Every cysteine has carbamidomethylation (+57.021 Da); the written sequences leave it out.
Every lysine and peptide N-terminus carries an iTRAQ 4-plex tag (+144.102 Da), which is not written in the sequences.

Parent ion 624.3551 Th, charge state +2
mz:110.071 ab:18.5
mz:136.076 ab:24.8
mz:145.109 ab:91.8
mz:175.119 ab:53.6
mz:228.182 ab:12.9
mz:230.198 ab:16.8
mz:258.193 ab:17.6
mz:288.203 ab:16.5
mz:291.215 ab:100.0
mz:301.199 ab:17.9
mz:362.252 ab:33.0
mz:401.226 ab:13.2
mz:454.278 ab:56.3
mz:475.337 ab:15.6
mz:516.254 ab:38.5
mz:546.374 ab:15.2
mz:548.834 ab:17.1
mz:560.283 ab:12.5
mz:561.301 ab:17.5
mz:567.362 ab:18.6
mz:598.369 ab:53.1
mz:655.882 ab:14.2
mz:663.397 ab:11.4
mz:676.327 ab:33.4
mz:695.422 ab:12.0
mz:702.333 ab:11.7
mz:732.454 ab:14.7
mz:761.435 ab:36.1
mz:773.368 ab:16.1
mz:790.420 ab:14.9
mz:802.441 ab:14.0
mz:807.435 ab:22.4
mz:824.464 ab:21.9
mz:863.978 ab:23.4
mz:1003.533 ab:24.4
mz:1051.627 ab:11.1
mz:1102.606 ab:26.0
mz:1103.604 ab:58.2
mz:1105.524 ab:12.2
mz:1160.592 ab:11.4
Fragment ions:
m/z 145.109: tag ion
m/z 291.215: y1
m/z 362.252: y2
m/z 401.226: b3
m/z 475.337: y3
m/z 516.254: b4
m/z 546.374: y4
m/z 702.333: b5
m/z 732.454: y5
m/z 773.368: b6
Suggested sequence: GAQDWALAK - very high, 99%
Mods: only the fixed ones; Calculated mass: 1246.6914 Da; Intensity explained: 33%; Backbone bonds with an ion: 6 of 8; Source protein: Coiled-coil domain-containing protein 183 (Ccdc183, A2AJB1); Organism: Mus musculus; Measured neutral mass: 1246.696 Da; Residues the ladder does not order: G1-Q3

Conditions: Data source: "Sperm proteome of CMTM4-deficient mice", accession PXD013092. Material from Mus musculus was analysed. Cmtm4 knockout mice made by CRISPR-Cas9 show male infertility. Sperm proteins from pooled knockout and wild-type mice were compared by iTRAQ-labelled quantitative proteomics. Sample details: material: sperm; itraq mix: Cmtm4 knockout and wild type. The enzyme used for digestion was trypsin. Instrument = Q Exactive.